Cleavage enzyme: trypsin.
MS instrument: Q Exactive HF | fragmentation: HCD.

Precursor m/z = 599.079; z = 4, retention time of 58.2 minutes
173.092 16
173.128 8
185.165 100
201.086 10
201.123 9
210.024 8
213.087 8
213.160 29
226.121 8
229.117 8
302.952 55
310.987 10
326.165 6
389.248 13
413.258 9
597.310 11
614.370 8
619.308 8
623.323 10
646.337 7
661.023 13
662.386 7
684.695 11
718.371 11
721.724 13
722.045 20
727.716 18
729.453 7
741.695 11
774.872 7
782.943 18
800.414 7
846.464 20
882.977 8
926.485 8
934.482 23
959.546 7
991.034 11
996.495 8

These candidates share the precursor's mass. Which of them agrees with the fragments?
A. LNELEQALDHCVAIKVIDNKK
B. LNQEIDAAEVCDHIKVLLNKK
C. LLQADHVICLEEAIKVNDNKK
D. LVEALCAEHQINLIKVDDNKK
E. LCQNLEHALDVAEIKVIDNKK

Best fit: D
The matched b and y ions number 1 for A, 1 for B, 2 for C, 14 for D and 1 for E.

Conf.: firm
Matched peaks: 389.248 = y3, 619.308 = y5, 718.371 = y6, 846.464 = y7, 959.546 = y8, 782.943 = y13^2, 882.977 = y15^2, 934.482 = y16^2, 623.323 = y16^3, 991.034 = y17^2, 661.023 = y17^3, 684.695 = y18^3, 727.716 = y19^3, 213.160 = b2, 185.165 = a2, 173.092 = internal EA-28, 201.086 = internal EA, 201.123 = internal VE-28, 229.117 = internal VE